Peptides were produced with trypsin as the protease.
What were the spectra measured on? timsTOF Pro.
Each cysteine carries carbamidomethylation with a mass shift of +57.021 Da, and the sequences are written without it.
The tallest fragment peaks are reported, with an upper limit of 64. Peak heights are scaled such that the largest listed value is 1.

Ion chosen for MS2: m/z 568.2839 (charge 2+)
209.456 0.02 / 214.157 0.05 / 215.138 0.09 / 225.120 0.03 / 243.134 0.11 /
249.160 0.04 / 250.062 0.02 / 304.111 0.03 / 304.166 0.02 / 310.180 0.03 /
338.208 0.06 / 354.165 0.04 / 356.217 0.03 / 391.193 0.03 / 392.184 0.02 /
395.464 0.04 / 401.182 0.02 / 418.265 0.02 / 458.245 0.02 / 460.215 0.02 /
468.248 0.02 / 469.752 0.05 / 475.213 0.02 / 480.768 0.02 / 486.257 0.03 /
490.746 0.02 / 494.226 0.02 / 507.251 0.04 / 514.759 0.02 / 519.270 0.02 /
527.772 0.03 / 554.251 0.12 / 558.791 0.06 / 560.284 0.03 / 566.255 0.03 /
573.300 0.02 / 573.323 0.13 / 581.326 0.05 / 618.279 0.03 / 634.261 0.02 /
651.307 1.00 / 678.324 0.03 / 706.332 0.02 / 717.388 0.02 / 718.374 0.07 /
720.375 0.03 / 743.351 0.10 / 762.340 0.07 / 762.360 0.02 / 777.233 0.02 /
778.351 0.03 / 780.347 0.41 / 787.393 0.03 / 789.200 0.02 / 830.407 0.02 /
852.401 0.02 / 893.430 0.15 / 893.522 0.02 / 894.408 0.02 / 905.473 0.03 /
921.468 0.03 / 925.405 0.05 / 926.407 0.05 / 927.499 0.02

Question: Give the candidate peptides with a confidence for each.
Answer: ELIEPYDTR
Confidence: 0.99

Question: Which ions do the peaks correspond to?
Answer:
a2: 215.138
b2-H2O: 225.120
b2: 243.134
b3-H2O: 338.208
b3: 356.217
y3: 391.193
y4: 554.251
y5: 651.307
y6-H2O: 762.340
y6: 780.347
y7: 893.430